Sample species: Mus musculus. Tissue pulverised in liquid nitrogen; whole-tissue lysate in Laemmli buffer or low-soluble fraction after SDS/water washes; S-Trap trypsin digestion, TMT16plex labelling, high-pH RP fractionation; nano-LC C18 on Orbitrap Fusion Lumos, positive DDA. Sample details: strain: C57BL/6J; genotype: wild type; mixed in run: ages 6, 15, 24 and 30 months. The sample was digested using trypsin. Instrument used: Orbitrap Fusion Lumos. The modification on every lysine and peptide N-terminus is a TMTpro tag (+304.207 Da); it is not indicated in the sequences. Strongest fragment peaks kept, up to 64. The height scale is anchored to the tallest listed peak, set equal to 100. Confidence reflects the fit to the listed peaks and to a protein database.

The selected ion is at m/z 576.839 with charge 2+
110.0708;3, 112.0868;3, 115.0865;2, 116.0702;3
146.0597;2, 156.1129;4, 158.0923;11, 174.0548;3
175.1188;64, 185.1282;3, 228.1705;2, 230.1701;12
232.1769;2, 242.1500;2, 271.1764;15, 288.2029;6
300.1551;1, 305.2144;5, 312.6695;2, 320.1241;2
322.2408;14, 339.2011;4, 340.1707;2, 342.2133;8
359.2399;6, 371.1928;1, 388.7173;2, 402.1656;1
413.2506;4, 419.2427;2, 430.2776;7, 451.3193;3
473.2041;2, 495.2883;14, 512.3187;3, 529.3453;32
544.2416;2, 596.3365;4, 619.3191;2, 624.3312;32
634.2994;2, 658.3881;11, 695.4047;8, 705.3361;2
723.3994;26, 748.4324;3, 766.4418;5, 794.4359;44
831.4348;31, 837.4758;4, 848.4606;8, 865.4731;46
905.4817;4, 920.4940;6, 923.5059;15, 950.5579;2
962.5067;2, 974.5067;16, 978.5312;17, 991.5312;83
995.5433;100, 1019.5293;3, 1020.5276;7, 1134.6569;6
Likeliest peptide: W[Trp->Kynurenin]EVAALR
Reliability: 90%
Calculated mass: 1151.6623 Da
Intensity explained: 49%
Protein's organism: Mus musculus
Neutral mass: 1151.663 Da
Order not shown by the fragments: none
Annotated peaks: 112.0868 [imm. R-NH3], 158.0923 [y1-NH3], 175.1188 [y1], 185.1282 [AL internal], 242.1500 [VAA internal], 271.1764 [y2-NH3], 288.2029 [y2], 300.1551 [EVA internal], 305.2144 [tag ion], 342.2133 [y3-NH3], 359.2399 [y3], 371.1928 [EVAA internal], 413.2506 [y4-NH3], 430.2776 [y4], 495.2883 [b1], 512.3187 [y5-NH3], 529.3453 [y5], 596.3365 [a2], 624.3312 [b2], 658.3881 [y6], 695.4047 [a3], 723.3994 [b3], 766.4418 [a4], 794.4359 [b4], 837.4758 [a5], 865.4731 [b5]